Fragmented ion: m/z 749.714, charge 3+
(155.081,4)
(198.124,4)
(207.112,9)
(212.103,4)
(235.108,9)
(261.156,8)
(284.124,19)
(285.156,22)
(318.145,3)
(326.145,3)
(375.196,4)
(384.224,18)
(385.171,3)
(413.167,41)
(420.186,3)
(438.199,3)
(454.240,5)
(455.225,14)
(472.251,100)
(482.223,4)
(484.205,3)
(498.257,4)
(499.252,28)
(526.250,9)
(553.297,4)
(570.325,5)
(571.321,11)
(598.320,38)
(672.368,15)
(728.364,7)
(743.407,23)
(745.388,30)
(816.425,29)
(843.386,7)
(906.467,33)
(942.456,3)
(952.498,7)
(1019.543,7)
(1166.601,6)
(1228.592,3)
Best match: (cam)-INVDVFAPGEEIYATVPNNK
Assignment confidence: 0.75
Fragment matches: 155.08: internal PG; 207.11: internal YA-28; 212.10: internal PN; 235.11: internal YA; 261.16: y2; 284.12: internal PGE; 285.16: b2; 326.15: internal PNN; 375.20: y3; 384.22: b3; 413.17: internal PGEE; 454.24: y4-18; 455.23: y4-17; 472.25: y4; 482.22: b4-17; 499.25: b4; 526.25: internal PGEEI; 570.33: a5; 571.32: y5; 598.32: b5; 672.37: y6; 728.36: b6-17; 743.41: y7; 745.39: b6; 816.43: b7; 906.47: y8; 1019.54: y9; 1228.59: b11

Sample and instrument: The material is from Flavobacterium johnsoniae. Cells cross-linked with DSSO, lysed in DDM, anti-GFP agarose pull-down, short SDS-PAGE stacking, in-gel trypsin digest; nanoLC C18 50 cm, Q Exactive Plus, data-dependent top-10 HCD, label-free quantification. Sample details: strain: CJ1827 (streptomycin-resistant derivative of ATCC 17061); material: cell lysate; medium: Casitone Yeast Extract (CYE); extract: anti-GFP co-immunoprecipitation after DSSO cross-linking. Proteolytic enzyme: trypsin. Acquisition instrument: Q Exactive Plus. Peaks come from MaxQuant's processed lists, in which most multiply charged fragments are given as 1+.